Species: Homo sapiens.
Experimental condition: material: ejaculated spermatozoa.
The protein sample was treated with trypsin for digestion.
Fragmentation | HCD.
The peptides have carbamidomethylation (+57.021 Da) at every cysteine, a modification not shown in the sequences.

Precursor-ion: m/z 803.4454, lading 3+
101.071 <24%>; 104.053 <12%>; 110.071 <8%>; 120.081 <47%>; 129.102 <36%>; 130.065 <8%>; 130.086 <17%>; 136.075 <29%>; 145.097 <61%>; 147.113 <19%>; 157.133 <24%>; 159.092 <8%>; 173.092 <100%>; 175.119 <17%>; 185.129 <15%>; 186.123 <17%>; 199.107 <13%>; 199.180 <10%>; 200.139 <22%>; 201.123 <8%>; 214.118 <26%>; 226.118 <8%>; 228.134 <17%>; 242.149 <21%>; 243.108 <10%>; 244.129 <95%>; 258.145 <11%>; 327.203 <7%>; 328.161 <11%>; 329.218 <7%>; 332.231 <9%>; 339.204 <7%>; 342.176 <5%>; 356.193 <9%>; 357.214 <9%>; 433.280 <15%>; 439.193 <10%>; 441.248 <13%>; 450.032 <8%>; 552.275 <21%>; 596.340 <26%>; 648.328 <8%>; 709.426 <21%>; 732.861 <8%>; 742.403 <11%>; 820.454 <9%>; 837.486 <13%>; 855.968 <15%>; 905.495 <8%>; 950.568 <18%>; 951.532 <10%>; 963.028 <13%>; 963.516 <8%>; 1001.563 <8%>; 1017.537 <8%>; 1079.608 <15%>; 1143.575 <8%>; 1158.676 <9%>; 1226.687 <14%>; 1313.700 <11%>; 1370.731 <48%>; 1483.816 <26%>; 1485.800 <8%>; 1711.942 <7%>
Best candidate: TAALQNVNILGSFELQLYTGKK
Est. probability: 99%
Alternatives: none
Modifications: none; Molecular formula: C109H178N28O33; Cleavages seen: 16 of 21; Protein match: Protein-glutamine gamma-glutamyltransferase 4 (TGM4, P49221); Residues the ladder does not order: T1-A2, Q5-V7, N8-I9, G20-K21
Peaks accounted for:
147.113,y1
332.231,y3
433.280,y4
596.340,y5
709.426,y6
837.486,y7
950.568,y8
1079.608,y9
1226.687,y10
1313.700,y11
1370.731,y12
1483.816,y13
742.403,y13^2
855.968,y15^2
173.092,b2
244.129,b3
357.214,b4
129.102,y1-H2O
130.086,y1-NH3
820.454,y7-NH3
226.118,b3-H2O
339.204,b4-H2O
145.097,a2
329.218,a4
157.133,AL-CO internal
185.129,AL internal
186.123,GK internal
200.139,NI-CO internal
214.118,NV internal
228.134,NI internal
242.149,LQ internal
243.108,QN internal
258.145,LGS internal
327.203,VNI internal
328.161,NVN internal
342.176,QNV internal
356.193,LQN internal
441.248,NVNI internal
101.071,Q immonium
120.081,F immonium
136.075,Y immonium